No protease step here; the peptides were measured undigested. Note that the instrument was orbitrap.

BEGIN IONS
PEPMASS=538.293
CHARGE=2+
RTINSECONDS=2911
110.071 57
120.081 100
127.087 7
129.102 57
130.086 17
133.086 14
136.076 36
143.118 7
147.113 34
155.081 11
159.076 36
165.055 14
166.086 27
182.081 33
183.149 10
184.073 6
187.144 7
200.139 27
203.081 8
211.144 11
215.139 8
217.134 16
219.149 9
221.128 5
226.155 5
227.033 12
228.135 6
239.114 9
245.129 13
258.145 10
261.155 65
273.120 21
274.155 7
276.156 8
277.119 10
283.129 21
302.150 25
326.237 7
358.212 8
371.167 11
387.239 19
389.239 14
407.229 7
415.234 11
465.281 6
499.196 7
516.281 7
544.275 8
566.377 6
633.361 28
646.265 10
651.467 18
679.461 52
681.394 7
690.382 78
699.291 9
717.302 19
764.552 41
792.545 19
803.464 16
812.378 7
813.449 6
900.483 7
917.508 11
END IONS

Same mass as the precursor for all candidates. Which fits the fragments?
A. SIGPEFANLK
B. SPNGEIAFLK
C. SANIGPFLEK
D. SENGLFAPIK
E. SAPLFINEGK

Choice C (SANIGPFLEK).

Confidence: confident, 99%
Annotated peaks: 120.081: immonium F; 129.102: y1-H2O; 130.086: y1-NH3; 147.113: y1; 159.076: b2; 258.145: y2-H2O; 273.120: b3; 276.156: y2; 302.150: int(GPF); 358.212: int(PFL); 389.239: y3; 415.234: int(IGPF); 633.361: y5; 690.382: y6; 803.464: y7; 900.483: y8-NH3; 917.508: y8